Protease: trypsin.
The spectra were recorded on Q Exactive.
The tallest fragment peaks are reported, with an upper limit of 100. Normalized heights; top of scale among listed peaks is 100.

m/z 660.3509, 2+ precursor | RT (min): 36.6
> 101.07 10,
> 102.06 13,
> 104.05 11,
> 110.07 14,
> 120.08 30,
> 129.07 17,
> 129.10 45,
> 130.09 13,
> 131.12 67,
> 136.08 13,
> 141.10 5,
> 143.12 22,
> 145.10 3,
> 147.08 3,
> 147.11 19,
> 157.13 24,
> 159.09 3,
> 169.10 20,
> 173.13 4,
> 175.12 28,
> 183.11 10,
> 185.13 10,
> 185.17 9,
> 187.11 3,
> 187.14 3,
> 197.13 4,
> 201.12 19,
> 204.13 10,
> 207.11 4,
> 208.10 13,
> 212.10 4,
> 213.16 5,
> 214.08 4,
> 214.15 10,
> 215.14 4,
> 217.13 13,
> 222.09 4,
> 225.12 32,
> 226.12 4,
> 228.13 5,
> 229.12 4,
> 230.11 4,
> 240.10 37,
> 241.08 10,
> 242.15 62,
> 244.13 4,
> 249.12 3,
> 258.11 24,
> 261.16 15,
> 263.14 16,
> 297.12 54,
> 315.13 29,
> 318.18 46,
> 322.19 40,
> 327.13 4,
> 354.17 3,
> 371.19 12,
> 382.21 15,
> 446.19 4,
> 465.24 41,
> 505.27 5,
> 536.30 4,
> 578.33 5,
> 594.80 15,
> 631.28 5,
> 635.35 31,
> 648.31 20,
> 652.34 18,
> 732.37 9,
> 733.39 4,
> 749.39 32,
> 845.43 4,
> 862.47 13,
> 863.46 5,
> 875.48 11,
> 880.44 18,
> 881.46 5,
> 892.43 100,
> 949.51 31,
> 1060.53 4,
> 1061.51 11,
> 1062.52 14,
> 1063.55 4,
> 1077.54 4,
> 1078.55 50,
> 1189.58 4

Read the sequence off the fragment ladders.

The precursor is at m/z 660.3509, its charge is 2+, and its neutral mass is 1318.687 Da.

y ladder, read from the C-terminal end, beginning with water plus a proton (19.018):
y1 147.11: +128.09 = K
y2 204.13: +57.02 = G
y3 261.16: +57.03 = G
y4 318.18: +57.02 = G
y5 465.24: +147.06 = F
y6 578.33: +113.09 = L/I
y7 635.35: +57.02 = G
y8 749.39: +114.04 = N
y9 862.47: +113.08 = L/I
y10 949.51: +87.04 = S
y11 1078.55: +129.04 = E
The last y ion falls 241.14 short of MH+, which corresponds to maybe L/I + Q; order not shown

b series (read from the N-terminus; start 1.007, a proton):
b2 242.15: +241.14 = maybe L/I + Q; order not shown
b3 371.19: +129.04 = E

Sequence with mass gaps: {241.14}ESLNGLFGGGK. Read L as L or I.

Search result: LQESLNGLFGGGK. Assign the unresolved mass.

241.14: LQ, 241.143 by calculation
The peptide's calculated mass is 1318.688 Da.

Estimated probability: 0.99
Ions assigned:
* 101.07 = immonium Q
* 102.06 = immonium E
* 120.08 = immonium F
* 129.10 = y1-H2O
* 130.09 = y1-NH3
* 147.11 = y1
* 187.11 = y2-NH3
* 204.13 = y2
* 214.15 = a2
* 225.12 = b2-NH3
* 242.15 = b2
* 244.13 = y3-NH3
* 261.16 = y3
* 318.18 = y4
* 354.17 = b3-NH3
* 371.19 = b3
* 465.24 = y5
* 578.33 = y6
* 594.80 = y12-H2O++
* 635.35 = y7
* 732.37 = y8-NH3
* 749.39 = y8
* 862.47 = y9
* 949.51 = y10
* 1078.55 = y11
* 1189.58 = y12-NH3